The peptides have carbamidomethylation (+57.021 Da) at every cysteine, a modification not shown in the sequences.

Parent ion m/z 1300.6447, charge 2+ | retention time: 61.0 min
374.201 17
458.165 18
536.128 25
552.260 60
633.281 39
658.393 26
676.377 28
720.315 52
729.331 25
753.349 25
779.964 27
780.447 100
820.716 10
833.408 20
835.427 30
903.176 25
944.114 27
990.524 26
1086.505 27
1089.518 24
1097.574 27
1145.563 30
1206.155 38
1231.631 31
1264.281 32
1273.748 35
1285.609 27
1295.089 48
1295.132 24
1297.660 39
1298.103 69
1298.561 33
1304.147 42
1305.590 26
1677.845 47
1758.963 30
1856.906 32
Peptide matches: none found

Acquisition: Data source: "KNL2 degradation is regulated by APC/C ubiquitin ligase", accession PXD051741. The sample under study is from Arabidopsis thaliana. Sample conditions: extract: IgG bead affinity purification, in-gel tryptic digest. enzyme=trypsin. Mass spectrometer: maXis.